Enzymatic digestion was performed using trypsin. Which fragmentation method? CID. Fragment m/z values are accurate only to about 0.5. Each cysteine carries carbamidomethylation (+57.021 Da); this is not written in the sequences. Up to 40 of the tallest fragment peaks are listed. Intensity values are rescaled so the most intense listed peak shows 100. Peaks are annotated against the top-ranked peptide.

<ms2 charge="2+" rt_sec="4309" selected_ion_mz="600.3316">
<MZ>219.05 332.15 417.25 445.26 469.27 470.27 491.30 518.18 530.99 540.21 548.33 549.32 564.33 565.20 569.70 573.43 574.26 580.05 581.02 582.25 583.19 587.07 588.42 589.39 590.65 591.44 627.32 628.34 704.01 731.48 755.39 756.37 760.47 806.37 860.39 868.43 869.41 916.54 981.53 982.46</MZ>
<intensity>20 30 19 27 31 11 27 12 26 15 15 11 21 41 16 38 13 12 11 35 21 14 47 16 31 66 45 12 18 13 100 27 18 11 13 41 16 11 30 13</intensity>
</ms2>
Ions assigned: 219.05 b2, 332.15 b3, 417.25 a4, 445.26 b4, 469.27 y3, 470.27 y3 13C, 491.30 y8++, 540.21 y4, 573.43 b5, 574.26 b5 13C, 591.44 parent-H2O++, 627.32 y5, 628.34 y5 13C, 731.48 b7, 755.39 y6, 756.37 y6 13C, 860.39 b8-H2O, 868.43 y7, 869.41 y7 13C, 981.53 y8, 982.46 y8 13C
Potential peptides:
  FALIQSAFFR (confidence 0.99)
Modifications: none
Matched intensity: 61%
Cleavages seen: 6 of 9
Residues whose order the peaks leave open: F1-A2, F8-R10